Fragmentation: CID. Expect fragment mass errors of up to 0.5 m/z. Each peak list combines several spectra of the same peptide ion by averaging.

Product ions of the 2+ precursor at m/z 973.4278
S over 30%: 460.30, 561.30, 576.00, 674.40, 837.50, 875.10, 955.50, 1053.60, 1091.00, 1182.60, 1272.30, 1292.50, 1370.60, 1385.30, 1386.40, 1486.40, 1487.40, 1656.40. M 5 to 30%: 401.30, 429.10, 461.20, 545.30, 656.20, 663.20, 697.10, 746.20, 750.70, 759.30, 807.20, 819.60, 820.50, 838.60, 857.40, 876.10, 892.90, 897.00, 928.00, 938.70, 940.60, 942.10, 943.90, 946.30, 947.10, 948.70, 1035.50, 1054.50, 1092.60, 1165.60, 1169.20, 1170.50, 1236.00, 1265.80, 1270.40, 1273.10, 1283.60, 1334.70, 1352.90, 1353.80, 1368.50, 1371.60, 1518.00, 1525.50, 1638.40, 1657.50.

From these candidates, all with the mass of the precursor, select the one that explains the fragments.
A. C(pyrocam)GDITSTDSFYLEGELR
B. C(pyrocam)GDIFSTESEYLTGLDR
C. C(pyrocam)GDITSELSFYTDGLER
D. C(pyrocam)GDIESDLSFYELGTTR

(B)

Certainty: firm, 99%
Fragment annotation: y4 (460.30); y5 +T (561.30); y6 +L (674.40); y7 +Y (837.50); y9 +SE (1053.60); y10 +E (1182.60); y11 +T (1283.60); y12 +S (1370.60); y13^2 +F (759.30); b4 (429.10); b5 +F (576.00); b6 +S (663.20); b11 (1272.30); b12 +L (1385.30); b13 +T (1486.40); y9-H2O (1035.50); b7-H2O (746.20); b14-H2O (1525.50); y4 iso1 (461.20); y7 iso1 (838.60); y9 iso1 (1054.50); y12 iso1 (1371.60); b12 iso1 (1386.40); b13 iso1 (1487.40)